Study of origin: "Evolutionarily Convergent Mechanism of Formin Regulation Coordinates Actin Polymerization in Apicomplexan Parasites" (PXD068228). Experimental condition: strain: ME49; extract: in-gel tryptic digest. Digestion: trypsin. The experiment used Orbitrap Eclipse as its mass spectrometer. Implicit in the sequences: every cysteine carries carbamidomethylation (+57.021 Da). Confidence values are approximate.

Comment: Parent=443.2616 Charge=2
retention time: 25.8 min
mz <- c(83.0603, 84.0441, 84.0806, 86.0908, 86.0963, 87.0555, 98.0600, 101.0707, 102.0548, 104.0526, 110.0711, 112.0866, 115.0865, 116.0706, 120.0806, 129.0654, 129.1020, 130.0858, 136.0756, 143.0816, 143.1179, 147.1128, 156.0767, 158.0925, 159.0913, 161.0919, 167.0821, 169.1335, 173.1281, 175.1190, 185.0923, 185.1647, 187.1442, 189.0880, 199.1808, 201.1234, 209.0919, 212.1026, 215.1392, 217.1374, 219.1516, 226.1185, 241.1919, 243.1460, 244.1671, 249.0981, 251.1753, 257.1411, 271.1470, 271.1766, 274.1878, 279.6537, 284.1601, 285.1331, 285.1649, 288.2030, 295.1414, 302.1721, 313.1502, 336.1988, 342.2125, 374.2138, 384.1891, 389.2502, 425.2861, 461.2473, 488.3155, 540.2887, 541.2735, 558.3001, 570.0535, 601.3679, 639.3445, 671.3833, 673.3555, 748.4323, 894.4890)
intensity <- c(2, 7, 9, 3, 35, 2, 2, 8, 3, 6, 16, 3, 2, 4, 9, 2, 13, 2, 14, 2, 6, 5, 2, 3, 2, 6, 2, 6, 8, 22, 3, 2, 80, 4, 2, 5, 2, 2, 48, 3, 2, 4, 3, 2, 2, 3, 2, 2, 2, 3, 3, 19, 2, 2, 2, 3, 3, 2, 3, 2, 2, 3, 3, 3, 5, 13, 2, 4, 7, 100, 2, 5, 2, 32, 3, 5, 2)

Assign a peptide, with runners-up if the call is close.
1. TLLPSQAR (prob. 0.99)

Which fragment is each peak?
84.0441 = Imm-Q-NH3, 86.0963 = Imm-L/I, 101.0707 = Imm-Q, 112.0866 = Imm-R-NH3, 158.0925 = y1-NH3, 167.0821 = PS-H2O internal, 175.1190 = y1, 185.0923 = PS internal, 187.1442 = a2, 215.1392 = b2, 279.6537 = y5^2, 295.1414 = PSQ-H2O internal, 313.1502 = PSQ internal, 336.1988 = y6^2, 374.2138 = y3, 384.1891 = PSQA internal, 461.2473 = y4, 540.2887 = y5-H2O, 541.2735 = y5-NH3, 558.3001 = y5, 671.3833 = y6

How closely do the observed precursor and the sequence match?
Theoretical m/z 443.2613; mass error +0.8 ppm.

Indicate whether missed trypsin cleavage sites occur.
None present.

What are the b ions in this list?
b2.